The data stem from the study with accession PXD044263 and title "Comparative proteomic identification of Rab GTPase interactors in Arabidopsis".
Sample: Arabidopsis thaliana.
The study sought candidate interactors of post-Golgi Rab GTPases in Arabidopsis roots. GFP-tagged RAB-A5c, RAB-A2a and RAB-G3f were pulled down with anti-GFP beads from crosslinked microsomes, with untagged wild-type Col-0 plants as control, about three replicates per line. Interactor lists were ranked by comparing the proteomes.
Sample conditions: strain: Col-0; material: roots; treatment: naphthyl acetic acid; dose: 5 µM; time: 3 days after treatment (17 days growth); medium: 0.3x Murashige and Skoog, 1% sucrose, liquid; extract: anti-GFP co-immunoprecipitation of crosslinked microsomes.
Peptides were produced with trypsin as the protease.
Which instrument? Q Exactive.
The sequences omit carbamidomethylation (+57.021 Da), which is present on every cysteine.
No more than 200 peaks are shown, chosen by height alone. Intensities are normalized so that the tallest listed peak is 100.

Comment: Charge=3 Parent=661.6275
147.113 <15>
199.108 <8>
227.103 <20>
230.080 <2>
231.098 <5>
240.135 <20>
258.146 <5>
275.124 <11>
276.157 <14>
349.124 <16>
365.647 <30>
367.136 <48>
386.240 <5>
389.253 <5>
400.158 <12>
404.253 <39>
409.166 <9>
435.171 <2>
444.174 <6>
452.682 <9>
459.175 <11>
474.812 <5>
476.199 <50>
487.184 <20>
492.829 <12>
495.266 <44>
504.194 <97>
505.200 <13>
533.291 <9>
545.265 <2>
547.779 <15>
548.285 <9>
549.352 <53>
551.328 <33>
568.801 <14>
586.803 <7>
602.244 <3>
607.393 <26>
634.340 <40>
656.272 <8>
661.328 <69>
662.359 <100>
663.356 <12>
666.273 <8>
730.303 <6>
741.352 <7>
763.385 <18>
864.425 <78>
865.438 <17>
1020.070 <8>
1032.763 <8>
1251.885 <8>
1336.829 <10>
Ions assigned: b4 (504.19); y7 (864.43); a4 (476.20); b3 (367.14); y5 (634.34); y3 (404.25); b6^2 (365.65); internal PE (227.10); b9-H2O^2 (487.18); y6 (763.39); b3-H2O (349.12); y1 (147.11); y2 (276.16); b4+i (505.20); b7-H2O^2 (400.16); internal HH (275.12); y4 (533.29); b7^2 (409.17); b8^2 (452.68); internal PE-CO (199.11); b12-H2O^2 (666.27); b6 (730.30); b8-NH3^2 (444.17); y2-H2O (258.15); internal TE (231.10); y3-H2O (386.24); b11-NH3^2 (602.24); b2 (230.08)
Match: DNHHPESSSQTETEKEK
Match confidence: 99%
Calculated mass: 1981.8613 Da; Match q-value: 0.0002; Taxon: Arabidopsis thaliana; Residues whose order the peaks leave open: D1-N2, P5-E6, S9-Q10